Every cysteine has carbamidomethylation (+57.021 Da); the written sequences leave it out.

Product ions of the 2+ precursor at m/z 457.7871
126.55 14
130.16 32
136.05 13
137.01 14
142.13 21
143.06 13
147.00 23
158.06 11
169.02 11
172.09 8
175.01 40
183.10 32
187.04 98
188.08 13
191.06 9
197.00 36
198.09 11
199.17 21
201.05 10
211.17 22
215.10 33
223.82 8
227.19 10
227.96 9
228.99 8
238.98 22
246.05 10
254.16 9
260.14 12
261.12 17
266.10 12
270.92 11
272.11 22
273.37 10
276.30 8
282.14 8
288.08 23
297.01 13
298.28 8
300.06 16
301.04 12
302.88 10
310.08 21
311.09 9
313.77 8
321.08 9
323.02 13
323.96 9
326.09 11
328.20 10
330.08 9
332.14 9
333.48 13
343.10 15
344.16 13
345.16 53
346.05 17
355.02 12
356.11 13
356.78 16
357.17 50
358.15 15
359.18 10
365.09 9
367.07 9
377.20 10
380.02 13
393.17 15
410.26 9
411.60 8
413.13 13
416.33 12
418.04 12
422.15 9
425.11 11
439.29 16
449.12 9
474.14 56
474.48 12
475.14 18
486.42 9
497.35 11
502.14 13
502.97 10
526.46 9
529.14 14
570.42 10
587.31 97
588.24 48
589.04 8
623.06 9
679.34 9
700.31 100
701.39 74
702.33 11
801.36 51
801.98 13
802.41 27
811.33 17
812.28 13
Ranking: {"LTLLEGIR": "99%"}
PTMs: none
Formula: C41H75N11O12
Precursor error: -0.0 ppm
Bonds covered: 7 of 7
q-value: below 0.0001
From protein: Dihydroorotase (Tery_2179, Q113B4)
Protein positions: 304-311
Organism: Trichodesmium erythraeum
Precursor neutral mass: 913.560 Da
Stretches of unproven order: none
Identified fragments: {"y6": 700.31, "a2": 187.04, "y5": 587.31, "y4": 474.14, "y3": 345.16, "y7": 801.36, "y5 iso1": 588.24, "y1": 175.01, "b2-H2O": 197.00, "b2": 215.10, "y2": 288.08, "b3-H2O": 310.08, "a3": 300.06, "b3": 328.20}

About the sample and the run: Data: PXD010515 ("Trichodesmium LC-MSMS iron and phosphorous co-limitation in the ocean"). The sample originates from Trichodesmium erythraeum IMS101. Recorded for this sample: strain: IMS101. The enzyme used for digestion was trypsin. Source instrument: Orbitrap Fusion. Fragment tolerance: 0.5 m/z.